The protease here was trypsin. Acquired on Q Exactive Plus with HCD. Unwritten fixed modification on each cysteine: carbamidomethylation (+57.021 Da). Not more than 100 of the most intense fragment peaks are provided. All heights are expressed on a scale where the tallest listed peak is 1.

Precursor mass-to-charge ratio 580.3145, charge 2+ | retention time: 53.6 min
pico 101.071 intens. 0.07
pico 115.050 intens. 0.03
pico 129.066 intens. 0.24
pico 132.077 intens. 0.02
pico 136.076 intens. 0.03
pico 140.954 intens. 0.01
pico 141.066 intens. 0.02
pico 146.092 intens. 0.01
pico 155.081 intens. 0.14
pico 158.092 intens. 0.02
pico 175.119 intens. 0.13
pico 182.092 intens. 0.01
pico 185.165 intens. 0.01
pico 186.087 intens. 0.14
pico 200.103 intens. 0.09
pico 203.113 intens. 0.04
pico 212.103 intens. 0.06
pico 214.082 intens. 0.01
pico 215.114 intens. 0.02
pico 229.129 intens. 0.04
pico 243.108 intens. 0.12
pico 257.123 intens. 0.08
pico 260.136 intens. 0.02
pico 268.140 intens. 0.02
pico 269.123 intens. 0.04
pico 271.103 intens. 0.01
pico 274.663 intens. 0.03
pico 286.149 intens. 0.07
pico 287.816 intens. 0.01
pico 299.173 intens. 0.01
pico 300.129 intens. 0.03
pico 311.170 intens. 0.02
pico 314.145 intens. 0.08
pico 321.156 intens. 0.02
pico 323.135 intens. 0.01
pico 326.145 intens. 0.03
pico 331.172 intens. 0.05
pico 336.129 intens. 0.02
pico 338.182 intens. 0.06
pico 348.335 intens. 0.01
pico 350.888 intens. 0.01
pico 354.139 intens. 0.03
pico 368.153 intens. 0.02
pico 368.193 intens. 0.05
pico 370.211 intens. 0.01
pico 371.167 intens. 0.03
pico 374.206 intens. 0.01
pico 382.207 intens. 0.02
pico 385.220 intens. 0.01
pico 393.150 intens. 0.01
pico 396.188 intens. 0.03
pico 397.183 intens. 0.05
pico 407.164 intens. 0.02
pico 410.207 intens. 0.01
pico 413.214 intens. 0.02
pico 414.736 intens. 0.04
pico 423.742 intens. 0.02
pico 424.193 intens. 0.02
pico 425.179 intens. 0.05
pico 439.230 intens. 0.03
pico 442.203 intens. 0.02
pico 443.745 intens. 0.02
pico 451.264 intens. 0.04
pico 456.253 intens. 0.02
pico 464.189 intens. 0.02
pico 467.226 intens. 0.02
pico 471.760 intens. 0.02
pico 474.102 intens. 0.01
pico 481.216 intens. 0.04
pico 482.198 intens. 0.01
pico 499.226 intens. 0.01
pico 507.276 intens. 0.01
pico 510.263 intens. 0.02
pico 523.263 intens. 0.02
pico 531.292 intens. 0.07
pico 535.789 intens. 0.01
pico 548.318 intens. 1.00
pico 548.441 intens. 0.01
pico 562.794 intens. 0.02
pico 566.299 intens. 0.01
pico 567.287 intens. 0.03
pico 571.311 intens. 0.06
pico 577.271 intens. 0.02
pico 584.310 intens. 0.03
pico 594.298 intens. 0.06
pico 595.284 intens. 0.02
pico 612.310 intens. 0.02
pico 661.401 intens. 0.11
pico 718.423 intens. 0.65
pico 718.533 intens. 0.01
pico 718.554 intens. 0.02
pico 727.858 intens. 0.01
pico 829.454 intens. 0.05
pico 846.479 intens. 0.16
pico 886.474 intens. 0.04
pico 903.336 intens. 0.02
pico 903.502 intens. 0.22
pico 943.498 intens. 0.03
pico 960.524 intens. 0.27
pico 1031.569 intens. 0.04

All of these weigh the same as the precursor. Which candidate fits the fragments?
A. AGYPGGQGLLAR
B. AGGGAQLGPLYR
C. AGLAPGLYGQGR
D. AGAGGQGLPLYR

Select D (AGAGGQGLPLYR).

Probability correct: 0.99
Peaks accounted for: {"y1 +R": 175.119, "y2 +Y": 338.182, "y3 +L": 451.264, "y4 +P": 548.318, "y5 +L": 661.401, "y6 +G": 718.423, "y7 +Q": 846.479, "y7++": 423.742, "y8 +G": 903.502, "y9 +G": 960.524, "y10 +A": 1031.569, "b2 +AG": 129.066, "b3 +A": 200.103, "b4 +G": 257.123, "b5 +G": 314.145, "b6 +Q": 442.203, "b7 +G": 499.226, "b8 +L": 612.310, "y1-NH3": 158.092, "y2-NH3": 321.156, "y4-NH3": 531.292, "y7-NH3": 829.454, "y8-NH3": 886.474, "y8-NH3++": 443.745, "y9-NH3": 943.498, "b3-H2O": 182.092, "b6-H2O": 424.193, "b6-NH3": 425.179, "b7-H2O": 481.216, "b7-NH3": 482.198, "b8-H2O": 594.298, "b8-NH3": 595.284, "a2": 101.071, "a4": 229.129, "a5": 286.149, "a8": 584.310, "p-H2O++": 571.311, "int. GG": 115.050, "int. GQ": 186.087, "int. GGQ": 243.108, "int. QGL": 299.173, "int. GGQG": 300.129, "int. PLY": 374.206, "imm Y": 136.076}